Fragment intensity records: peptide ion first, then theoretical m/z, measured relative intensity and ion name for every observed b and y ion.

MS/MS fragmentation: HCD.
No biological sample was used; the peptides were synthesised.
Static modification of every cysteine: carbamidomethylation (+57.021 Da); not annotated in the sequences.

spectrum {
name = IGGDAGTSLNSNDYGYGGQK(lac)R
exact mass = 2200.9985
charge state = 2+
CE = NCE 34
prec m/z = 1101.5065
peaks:
[175.119]=97 y1+
[617.337]=100 y5+
[837.421]=81 y7+
[1000.485]=98 y8+
[1115.512]=58 y9+
[1316.587]=85 y11+
[1430.630]=66 y12+
[1788.815]=67 y16+
}

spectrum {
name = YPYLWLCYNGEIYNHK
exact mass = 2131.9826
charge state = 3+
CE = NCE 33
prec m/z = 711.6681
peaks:
[147.113]=60 y1+
[261.123]=100 b2+
[284.172]=54 y2+
[398.215]=60 y3+
[424.187]=41 b3+
[561.278]=87 y4+
[674.362]=64 y5+
[705.827]=23 y11++
[723.350]=34 b5+
[836.434]=62 b6+
[860.426]=59 y7+
[974.469]=58 y8+
[996.465]=28 b7+
[1137.532]=38 y9+
}

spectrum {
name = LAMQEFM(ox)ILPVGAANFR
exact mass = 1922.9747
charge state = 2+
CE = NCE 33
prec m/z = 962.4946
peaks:
[175.119]=4 y1+
[185.128]=6 b2+
[316.169]=3 b3+
[322.187]=2 y2+
[416.227]=1 y8++
[436.230]=3 y3+
[444.228]=2 b4+
[507.267]=4 y4+
[573.270]=3 b5+
[578.305]=2 y5+
[635.326]=14 y6+
[720.339]=2 b6+
[734.394]=3 y7+
[831.447]=100 y8+
[867.374]=5 b7+
[944.531]=38 y9+
[980.458]=2 b8+
[1057.615]=19 y10+
[1093.542]=1 b9+
[1204.651]=7 y11+
[1351.719]=7 y12+
[1480.762]=4 y13+
[1608.820]=1 y14+
}

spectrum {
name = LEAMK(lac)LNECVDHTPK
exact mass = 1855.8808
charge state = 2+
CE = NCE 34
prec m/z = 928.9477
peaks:
[147.113]=8 y1+
[243.134]=93 b2+
[244.166]=49 y2+
[314.171]=100 b3+
[345.213]=20 y3+
[428.703]=3 y7++
[445.212]=8 b4+
[482.272]=29 y4+
[597.299]=17 y5+
[645.328]=14 b5+
[696.367]=7 y6+
[985.441]=14 y8+
[1001.497]=3 b8+
}

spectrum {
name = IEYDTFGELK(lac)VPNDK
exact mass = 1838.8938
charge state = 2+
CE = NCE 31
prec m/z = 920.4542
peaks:
[147.113]=4 y1+
[243.134]=31 b2+
[262.140]=11 y2+
[376.183]=7 y3+
[406.197]=3 b3+
[443.256]=3 y7++
[473.235]=100 y4+
[521.224]=3 b4+
[536.288]=1 y9++
[572.304]=18 y5+
[609.822]=1 y10++
[622.272]=2 b5+
[684.340]=1 b11++
[769.340]=1 b6+
[772.420]=8 y6+
[826.362]=2 b7+
[885.504]=8 y7+
[955.404]=4 b8+
[1014.547]=5 y8+
[1068.488]=1 b9+
[1071.568]=15 y9+
[1218.636]=7 y10+
[1268.604]=1 b10+
[1319.684]=2 y11+
[1367.673]=1 b11+
[1434.711]=1 y12+
[1597.774]=1 y13+
[1726.817]=1 y14+
}

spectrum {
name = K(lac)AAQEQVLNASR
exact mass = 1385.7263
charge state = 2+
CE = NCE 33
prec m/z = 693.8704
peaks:
[175.119]=20 y1+
[262.151]=9 y2+
[272.160]=38 b2+
[333.188]=10 y3+
[343.198]=53 b3+
[447.231]=28 y4+
[471.256]=8 b4+
[558.294]=1 y10++
[560.315]=36 y5+
[600.299]=5 b5+
[659.383]=26 y6+
[728.357]=3 b6+
[787.442]=41 y7+
[827.426]=2 b7+
[916.485]=57 y8+
[1044.543]=46 y9+
[1115.580]=100 y10+
[1125.590]=1 b10+
[1186.617]=33 y11+
}

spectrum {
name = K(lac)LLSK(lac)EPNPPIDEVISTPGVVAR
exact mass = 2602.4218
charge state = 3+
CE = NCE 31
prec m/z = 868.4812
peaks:
[175.119]=28 y1+
[299.687]=8 y6++
[314.207]=20 b2+
[345.224]=7 y3+
[350.211]=1 y7++
[422.245]=2 b6++
[427.292]=15 b3+
[444.293]=6 y4+
[501.314]=5 y5+
[514.324]=8 b4+
[527.793]=1 b8++
[598.367]=78 y6+
[624.845]=3 b10++
[699.415]=35 y7+
[714.440]=12 b5+
[726.906]=2 y14++
[775.433]=74 y15++
[786.447]=100 y8+
[803.422]=11 b13++
[843.482]=34 b6+
[852.956]=3 b14++
[880.981]=1 y17++
[899.531]=64 y9+
[909.498]=1 b15++
[940.535]=1 b7+
[998.599]=15 y10+
[1054.578]=43 b8+
[1080.575]=1 b19++
[1127.642]=10 y11+
[1242.669]=9 y12+
[1355.753]=2 y13+
[1361.767]=2 b11+
[1452.806]=7 y14+
[1476.794]=1 b12+
[1549.858]=2 y15+
[1605.837]=4 b13+
[1704.905]=3 b14+
}

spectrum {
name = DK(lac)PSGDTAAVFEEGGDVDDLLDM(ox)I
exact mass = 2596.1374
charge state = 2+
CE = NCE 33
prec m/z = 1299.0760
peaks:
[132.102]=6 y1+
[316.150]=53 b2+
[413.203]=4 b3+
[500.235]=7 b4+
[557.257]=19 b5+
[672.284]=29 b6+
[773.331]=15 b7+
[844.368]=30 b8+
[915.405]=83 b9+
[1014.474]=100 b10+
[1161.542]=25 b11+
[1290.585]=8 b12+
[1419.627]=5 b13+
}

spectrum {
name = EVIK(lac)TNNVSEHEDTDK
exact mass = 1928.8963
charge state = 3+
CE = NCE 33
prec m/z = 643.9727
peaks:
[147.113]=21 y1+
[229.118]=50 b2+
[262.140]=12 y2+
[342.202]=4 b3+
[363.187]=23 y3+
[372.662]=7 y6++
[437.183]=3 y7++
[478.214]=13 y4+
[480.699]=9 y8++
[542.318]=1 b4+
[587.255]=9 y10++
[607.257]=18 y5+
[662.331]=2 b11++
[694.800]=56 y12++
[744.316]=33 y6+
[794.858]=45 y13++
[851.400]=12 y14++
[873.358]=16 y7+
[892.403]=43 b15++
[960.391]=100 y8+
[1059.459]=28 y9+
[1173.502]=21 y10+
[1287.545]=20 y11+
[1388.592]=31 y12+
}

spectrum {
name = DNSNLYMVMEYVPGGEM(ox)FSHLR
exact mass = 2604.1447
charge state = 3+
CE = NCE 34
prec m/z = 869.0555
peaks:
[175.119]=27 y1+
[230.077]=26 b2+
[431.152]=8 b4+
[544.236]=14 b5+
[573.772]=48 y10++
[659.362]=10 y5+
[1146.536]=100 y10+
[1245.604]=11 y11+
}

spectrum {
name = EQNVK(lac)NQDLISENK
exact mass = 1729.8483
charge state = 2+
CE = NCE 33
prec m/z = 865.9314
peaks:
[147.113]=24 y1+
[258.108]=27 b2+
[261.156]=31 y2+
[372.151]=21 b3+
[390.198]=18 y3+
[471.220]=21 b4+
[477.230]=100 y4+
[590.314]=30 y5+
[671.336]=14 b5+
[703.398]=15 y6+
[818.425]=23 y7+
[946.484]=12 y8+
[1060.527]=58 y9+
[1260.643]=54 y10+
[1359.711]=11 y11+
[1473.754]=11 y12+
}

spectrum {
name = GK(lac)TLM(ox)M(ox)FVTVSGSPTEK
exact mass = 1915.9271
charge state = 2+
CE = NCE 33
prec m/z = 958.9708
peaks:
[147.113]=18 y1+
[258.145]=55 b2+
[276.155]=10 y2+
[359.193]=40 b3+
[377.203]=6 y3+
[474.256]=100 y4+
[561.288]=16 y5+
[618.309]=36 y6+
[619.312]=7 b5+
[705.341]=82 y7+
[804.410]=39 y8+
[905.457]=92 y9+
[930.460]=5 y16++
[1004.526]=55 y10+
[1151.594]=49 y11+
[1298.630]=26 y12+
[1299.632]=11 b11+
[1356.654]=7 b12+
[1445.665]=15 y13+
[1558.749]=6 y14+
}

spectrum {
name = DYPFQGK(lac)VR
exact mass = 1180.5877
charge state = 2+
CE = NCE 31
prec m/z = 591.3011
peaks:
[175.119]=17 y1+
[266.166]=1 y4++
[274.187]=5 y2+
[279.098]=8 b2+
[330.195]=5 y5++
[376.150]=2 b3+
[403.730]=7 y6++
[452.256]=100 y7++
[474.303]=6 y3+
[523.219]=1 b4+
[531.325]=51 y4+
[533.788]=4 y8++
[659.383]=78 y5+
[708.299]=1 b6+
[806.452]=58 y6+
[903.505]=76 y7+
}

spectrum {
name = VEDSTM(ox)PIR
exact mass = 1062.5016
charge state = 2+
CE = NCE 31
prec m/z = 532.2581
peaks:
[175.119]=49 y1+
[229.118]=75 b2+
[288.203]=3 y2+
[317.173]=2 y5++
[344.145]=16 b3+
[360.689]=1 y6++
[385.256]=55 y3+
[418.203]=4 y7++
[431.177]=4 b4+
[633.339]=12 y5+
[720.371]=28 y6+
[835.398]=100 y7+
[889.397]=1 b8+
[964.440]=47 y8+
}